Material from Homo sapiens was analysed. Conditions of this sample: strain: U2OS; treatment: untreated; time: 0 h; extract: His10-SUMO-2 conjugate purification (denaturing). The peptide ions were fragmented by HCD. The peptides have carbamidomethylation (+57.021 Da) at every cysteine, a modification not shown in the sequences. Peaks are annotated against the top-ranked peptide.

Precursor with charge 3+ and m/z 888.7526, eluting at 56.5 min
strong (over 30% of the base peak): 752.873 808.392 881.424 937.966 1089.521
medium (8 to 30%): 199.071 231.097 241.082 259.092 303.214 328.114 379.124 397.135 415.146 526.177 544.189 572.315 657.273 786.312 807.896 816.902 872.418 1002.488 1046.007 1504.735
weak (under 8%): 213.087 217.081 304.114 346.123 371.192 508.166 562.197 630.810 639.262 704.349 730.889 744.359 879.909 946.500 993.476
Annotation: y2+ +RK = 303.214, y5+ +GPD = 572.315, y9+ = 946.500, y12++ +AQD = 630.810, y13++ +F = 704.349, y14+ +P = 1504.735, y14++ = 752.873, y15++ +Q = 816.902, y16++ +E = 881.424, y17++ +L = 937.966, y18++ +E = 1002.488, y19++ +S = 1046.007, y20++ +S = 1089.521, y14-NH3++ = 744.359, y15-H2O++ = 807.896, y15-NH3++ = 808.392, y16-H2O++ = 872.418, y18-H2O++ = 993.476, internal ES-H2O = 199.071, internal PD = 213.087, internal ES = 217.081, internal EE-CO = 231.097, internal EE-H2O = 241.082, internal EE = 259.092, internal ESS = 304.114, internal EES-H2O = 328.114, internal EES = 346.123, internal LEQ = 371.192
Top candidate: VKEESSELEQPFAQDTSSVGPDRK with an M+1 precursor [probable]
Calculated monoisotopic mass: 2662.2722 Da; Intensity explained: 82%; Precursor neutral mass: 2663.236 Da (M+1 peak)